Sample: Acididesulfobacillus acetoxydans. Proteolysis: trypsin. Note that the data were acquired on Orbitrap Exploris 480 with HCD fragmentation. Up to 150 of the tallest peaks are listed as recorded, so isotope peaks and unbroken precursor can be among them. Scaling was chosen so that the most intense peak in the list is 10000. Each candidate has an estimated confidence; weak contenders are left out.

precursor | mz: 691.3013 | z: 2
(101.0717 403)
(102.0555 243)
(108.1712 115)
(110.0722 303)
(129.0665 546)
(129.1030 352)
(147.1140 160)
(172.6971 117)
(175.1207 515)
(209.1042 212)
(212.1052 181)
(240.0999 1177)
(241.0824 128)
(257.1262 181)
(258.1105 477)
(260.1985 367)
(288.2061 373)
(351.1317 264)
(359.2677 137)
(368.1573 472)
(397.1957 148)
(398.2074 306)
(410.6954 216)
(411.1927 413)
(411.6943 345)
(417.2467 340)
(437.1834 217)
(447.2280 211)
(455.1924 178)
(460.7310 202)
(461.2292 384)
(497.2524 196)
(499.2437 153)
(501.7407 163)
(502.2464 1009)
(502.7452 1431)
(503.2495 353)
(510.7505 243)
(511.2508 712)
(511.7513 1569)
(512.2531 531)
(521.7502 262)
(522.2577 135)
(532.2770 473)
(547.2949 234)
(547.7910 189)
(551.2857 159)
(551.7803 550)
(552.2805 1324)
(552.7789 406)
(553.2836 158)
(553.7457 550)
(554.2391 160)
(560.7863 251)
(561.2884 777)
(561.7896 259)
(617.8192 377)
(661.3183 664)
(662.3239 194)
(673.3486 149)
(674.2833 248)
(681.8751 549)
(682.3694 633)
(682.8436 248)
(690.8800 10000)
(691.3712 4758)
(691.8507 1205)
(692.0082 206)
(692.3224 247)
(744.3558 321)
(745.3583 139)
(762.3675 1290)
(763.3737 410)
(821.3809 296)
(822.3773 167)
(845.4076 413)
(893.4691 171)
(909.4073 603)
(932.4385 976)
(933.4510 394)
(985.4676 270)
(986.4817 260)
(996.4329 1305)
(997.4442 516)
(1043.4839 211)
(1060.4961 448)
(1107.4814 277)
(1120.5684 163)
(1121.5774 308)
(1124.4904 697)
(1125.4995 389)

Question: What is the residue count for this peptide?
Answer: Peptide length = 11 residues.

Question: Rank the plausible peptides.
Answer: EQQSM(ox)TEDEIR, probability 99%

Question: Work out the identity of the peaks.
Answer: 101.07 immonium Q; 102.06 a1; 175.12 y1; 240.10 b2-H2O; 241.08 b2-NH3; 258.11 b2; 288.21 y2; 368.16 b3-H2O; 417.25 y3; 455.19 b4-H2O; 532.28 y4; 553.75 y9-H2O++; 554.24 y9-NH3++; 661.32 y5; 662.32 y5 M+1; 744.36 y6-H2O; 745.36 y6-H2O M+1; 762.37 y6; 763.37 y6 M+1; 845.41 y7-CH4SO; 909.41 y7; 932.44 y8-CH4SO; 996.43 y8; 997.44 y8 M+1; 1060.50 y9-CH4SO; 1107.48 y9-NH3; 1124.49 y9; 1125.50 y9 M+1

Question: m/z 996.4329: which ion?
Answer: m/z: 996.4329 | Ion: y8 | Description: the last 8 residues (SMTEDEIR), charge 1+